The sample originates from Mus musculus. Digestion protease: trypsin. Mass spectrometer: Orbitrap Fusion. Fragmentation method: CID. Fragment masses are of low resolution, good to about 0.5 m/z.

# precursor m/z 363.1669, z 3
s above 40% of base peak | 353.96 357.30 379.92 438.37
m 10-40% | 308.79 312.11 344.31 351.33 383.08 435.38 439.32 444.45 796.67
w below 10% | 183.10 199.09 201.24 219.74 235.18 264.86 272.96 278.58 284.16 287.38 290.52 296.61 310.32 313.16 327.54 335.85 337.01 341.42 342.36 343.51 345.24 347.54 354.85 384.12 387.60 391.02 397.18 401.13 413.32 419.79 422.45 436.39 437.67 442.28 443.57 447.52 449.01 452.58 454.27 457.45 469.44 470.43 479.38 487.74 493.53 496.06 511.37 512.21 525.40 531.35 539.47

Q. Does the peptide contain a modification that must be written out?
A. Yes. Modification list: oxidation on M6 and a heavy SILAC label on R9.

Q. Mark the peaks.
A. y4^2+ at 308.79, y5^2+ +A at 344.31, y6^2+ +A at 379.92, y7^2+ +E at 444.45, b4 at 401.13, y7-18^2+ at 435.38, b2-18 at 183.10, b3-18 at 312.11, b4-18 at 383.08, p-18^3+ at 357.30, b4-18 M+1 at 384.12

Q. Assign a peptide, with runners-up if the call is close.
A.
1. EAEAAM[Oxidation]FHR[Label:13C(6)15N(4)] (near certain)

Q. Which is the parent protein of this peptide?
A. Isoform M1 of Pyruvate kinase PKM (Pkm, P52480-2), residues 384 to 392.

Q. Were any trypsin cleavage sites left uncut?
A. No.

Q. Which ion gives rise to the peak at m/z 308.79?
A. m/z 308.79, ion y4^2+, the last 4 residues (MFHR), charge 2+.

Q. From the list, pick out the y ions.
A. y4, y5, y6 and y7.